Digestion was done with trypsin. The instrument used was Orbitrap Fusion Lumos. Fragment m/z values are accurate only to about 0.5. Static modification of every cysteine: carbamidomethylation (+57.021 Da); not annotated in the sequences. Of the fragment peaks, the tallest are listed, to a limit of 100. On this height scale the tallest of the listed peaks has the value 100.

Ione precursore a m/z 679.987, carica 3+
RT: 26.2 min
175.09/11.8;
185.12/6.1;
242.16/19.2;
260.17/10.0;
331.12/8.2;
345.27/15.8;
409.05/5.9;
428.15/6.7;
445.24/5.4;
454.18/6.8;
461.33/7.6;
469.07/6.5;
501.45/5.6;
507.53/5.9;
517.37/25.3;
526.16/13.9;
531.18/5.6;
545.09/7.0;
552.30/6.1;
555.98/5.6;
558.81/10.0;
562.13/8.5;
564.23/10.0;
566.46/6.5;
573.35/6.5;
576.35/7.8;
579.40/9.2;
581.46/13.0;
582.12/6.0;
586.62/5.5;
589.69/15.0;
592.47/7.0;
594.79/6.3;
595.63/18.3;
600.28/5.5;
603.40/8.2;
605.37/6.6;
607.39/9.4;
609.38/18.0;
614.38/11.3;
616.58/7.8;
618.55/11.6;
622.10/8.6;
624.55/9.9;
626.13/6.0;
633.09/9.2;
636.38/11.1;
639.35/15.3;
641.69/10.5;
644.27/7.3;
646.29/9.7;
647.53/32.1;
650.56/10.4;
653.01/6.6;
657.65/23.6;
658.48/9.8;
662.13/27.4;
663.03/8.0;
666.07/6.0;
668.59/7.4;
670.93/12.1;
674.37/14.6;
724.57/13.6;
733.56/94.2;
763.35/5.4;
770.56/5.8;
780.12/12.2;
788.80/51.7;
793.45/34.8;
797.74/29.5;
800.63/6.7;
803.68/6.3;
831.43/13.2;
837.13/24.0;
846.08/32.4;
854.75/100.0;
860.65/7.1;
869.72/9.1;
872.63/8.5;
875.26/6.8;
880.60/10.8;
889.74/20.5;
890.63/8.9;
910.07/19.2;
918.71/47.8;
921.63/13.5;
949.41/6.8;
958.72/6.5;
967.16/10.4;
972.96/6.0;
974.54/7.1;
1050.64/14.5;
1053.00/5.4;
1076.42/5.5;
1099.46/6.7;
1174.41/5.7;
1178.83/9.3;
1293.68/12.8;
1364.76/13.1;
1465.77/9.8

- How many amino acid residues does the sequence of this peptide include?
  It has 19 residues.

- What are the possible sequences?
  DSGANQTADQEKLYGDAVR
P(correct): 99%

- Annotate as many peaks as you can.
  175.09	y1
185.12	b2-H2O
242.16	b3-H2O
260.17	b3
331.12	b4
345.27	y3
428.15	b5-NH3
445.24	b5
461.33	y8(2+)
517.37	y5
573.35	b6
614.38	b12-H2O(2+)
647.53	y11(2+)
670.93	b13-H2O(2+)
674.37	b7
724.57	y13-H2O(2+)
733.56	y13(2+)
793.45	y7
797.74	y14(2+)
854.75	y15(2+)
918.71	y17(2+)
921.63	y8
1050.64	y9
1099.46	b11-H2O
1178.83	y10
1293.68	y11
1364.76	y12
1465.77	y13

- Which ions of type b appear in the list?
  b3, b4, b5, b6 and b7.